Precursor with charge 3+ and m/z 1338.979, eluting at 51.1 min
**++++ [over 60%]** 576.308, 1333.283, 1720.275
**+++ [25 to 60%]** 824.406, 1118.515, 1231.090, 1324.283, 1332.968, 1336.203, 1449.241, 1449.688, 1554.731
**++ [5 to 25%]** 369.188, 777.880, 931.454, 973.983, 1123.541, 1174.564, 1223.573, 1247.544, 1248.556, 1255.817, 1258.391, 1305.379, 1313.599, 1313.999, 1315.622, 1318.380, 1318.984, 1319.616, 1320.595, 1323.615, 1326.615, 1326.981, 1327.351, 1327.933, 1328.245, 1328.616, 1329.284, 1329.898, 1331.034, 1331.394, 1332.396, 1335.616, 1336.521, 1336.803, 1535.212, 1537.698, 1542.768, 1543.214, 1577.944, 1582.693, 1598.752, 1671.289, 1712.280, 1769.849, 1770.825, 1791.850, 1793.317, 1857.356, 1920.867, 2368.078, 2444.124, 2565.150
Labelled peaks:
m/z 576.308: y6
m/z 777.880: y16++
m/z 824.406: b14++
m/z 931.454: b7
m/z 1118.515: y12
m/z 1123.541: b20++
m/z 1231.090: b22++
m/z 1247.544: y13
m/z 1248.556: y13 M+1
m/z 1319.616: b24-NH3++
m/z 1332.968: p-H2O+++
m/z 1333.283: p-NH3+++
m/z 1537.698: y16-NH3
m/z 1554.731: y16
m/z 1598.752: b29++
m/z 1671.289: y33++
m/z 1720.275: b32++
m/z 1769.849: y18
m/z 1770.825: b33++
m/z 1791.850: y35++
m/z 1920.867: b37++
m/z 2368.078: y24
m/z 2444.124: b22-NH3
Sequence: FREIQQELSSGRSEGQLNGETNPPIEGNQAGDTAASAR
ID confidence: good
Elemental formula: C164H264N54O64
Calculated mass: 4013.9063 Da
Intensity explained: 55%
Bond coverage: 12 of 37
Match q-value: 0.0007
Protein: Protein SON (Son, Q9QX47)
Residues: 17-54
Precursor neutral mass: 4013.915 Da

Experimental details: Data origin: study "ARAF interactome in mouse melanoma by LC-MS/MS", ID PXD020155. The sample under study is from Mus musculus. Sample conditions: strain: NRAS-mutated mouse melanoma cells; material: cultured melanoma cells; medium: HAM F-12 with 10% fetal bovine serum; extract: anti-ARAF immunoprecipitation, on-bead tryptic digest. Digestion: trypsin. Precursors were fragmented using HCD; instrument: Q Exactive HF-X.